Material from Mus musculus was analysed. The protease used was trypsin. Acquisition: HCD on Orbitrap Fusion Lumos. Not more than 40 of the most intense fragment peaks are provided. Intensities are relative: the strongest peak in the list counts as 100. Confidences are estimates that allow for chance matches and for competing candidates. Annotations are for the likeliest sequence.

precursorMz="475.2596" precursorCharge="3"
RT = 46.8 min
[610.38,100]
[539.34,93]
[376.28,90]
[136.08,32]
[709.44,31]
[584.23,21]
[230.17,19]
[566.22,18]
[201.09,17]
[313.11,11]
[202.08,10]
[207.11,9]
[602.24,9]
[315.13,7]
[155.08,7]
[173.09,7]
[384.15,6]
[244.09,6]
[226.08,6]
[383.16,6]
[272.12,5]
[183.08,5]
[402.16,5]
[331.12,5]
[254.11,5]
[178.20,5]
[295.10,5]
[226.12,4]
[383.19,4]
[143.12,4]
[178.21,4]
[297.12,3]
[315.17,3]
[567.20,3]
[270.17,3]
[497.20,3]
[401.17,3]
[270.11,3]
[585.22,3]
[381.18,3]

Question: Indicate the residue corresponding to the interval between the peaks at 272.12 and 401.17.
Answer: The residue mass of glutamate (E) is 129.04, which matches the gap of 129.05.

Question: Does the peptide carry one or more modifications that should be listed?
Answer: Yes, list a TMT 6/10/11-plex tag on K11.

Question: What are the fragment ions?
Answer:
y1 +K[TMT6plex]: 376.28
y2 +Y: 539.34
y2^2+: 270.17
y3 +A: 610.38
y4 +V: 709.44
b2 +EA: 201.09
b3 +A: 272.12
b4 +E: 401.17
b6 +NS: 602.24
b2-18: 183.08
b3-18: 254.11
b4-18: 383.16
b5-18: 497.20
b6-18: 584.23
b6-17: 585.22
a2: 173.09
internal-NS: 202.08
internal-EN-18: 226.08
internal-EN: 244.09
internal-AEN-18: 297.12
internal-ENS-18: 313.11
internal-AEN: 315.13
internal-NSL: 315.17
internal-ENS: 331.12
internal-AENS: 402.16
imm Y: 136.08
whole tag: 230.17

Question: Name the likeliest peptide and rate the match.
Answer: EAAENSLVAYK[TMT6plex] [99%]

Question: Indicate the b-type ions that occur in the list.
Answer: b2, b3, b4 and b6.

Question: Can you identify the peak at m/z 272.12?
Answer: The peak at m/z 272.12 comes from b3, that is, the first 3 residues (EAA), charge 1+.

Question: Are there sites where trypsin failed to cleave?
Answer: No missed sites.